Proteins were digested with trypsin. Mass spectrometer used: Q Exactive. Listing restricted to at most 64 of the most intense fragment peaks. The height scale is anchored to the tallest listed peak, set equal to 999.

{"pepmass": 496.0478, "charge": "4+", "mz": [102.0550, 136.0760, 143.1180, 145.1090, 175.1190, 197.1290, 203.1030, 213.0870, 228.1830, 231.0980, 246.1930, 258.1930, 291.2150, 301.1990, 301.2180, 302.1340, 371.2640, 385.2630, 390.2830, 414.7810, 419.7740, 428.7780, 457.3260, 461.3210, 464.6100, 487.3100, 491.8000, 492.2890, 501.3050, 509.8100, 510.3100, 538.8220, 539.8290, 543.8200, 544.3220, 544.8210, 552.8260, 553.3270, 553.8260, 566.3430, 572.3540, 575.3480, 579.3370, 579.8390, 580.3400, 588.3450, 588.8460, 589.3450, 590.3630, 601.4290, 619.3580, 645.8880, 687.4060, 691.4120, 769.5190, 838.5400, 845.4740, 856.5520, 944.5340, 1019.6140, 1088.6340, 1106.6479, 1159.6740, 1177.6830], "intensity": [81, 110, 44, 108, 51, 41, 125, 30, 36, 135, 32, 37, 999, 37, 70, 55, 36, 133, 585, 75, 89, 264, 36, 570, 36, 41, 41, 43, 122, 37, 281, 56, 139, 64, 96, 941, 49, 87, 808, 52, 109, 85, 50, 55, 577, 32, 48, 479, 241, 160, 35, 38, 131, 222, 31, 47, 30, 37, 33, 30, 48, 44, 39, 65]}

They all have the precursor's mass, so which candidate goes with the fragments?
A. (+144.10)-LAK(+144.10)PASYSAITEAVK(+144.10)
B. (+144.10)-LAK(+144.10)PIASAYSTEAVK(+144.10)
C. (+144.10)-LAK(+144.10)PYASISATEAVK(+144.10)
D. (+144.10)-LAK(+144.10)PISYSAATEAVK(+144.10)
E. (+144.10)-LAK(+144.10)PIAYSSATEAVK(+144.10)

A ((+144.10)-LAK(+144.10)PASYSAITEAVK(+144.10)).

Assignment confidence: confident
Interpreted peaks:
* 291.2150 = y1
* 390.2830 = y2
* 461.3210 = y3
* 590.3630 = y4
* 691.4120 = y5
* 258.1930 = b1
* 601.4290 = b3
* 301.2180 = b3^2
* 769.5190 = b5
* 385.2630 = b5^2
* 856.5520 = b6
* 428.7780 = b6^2
* 1019.6140 = b7
* 510.3100 = b7^2
* 1106.6479 = b8
* 553.8260 = b8^2
* 1177.6830 = b9
* 589.3450 = b9^2
* 645.8880 = b10^2
* 572.3540 = y4-H2O
* 838.5400 = b6-H2O
* 419.7740 = b6-H2O^2
* 501.3050 = b7-H2O^2
* 1088.6340 = b8-H2O
* 544.8210 = b8-H2O^2
* 1159.6740 = b9-H2O
* 580.3400 = b9-H2O^2
* 687.4060 = b11-H2O^2
* 203.1030 = internal-TE-CO
* 213.0870 = internal-TE-H2O
* 231.0980 = internal-TE
* 302.1340 = internal-TEA
* 102.0550 = immonium E
* 136.0760 = immonium Y
* 145.1090 = cleaved tag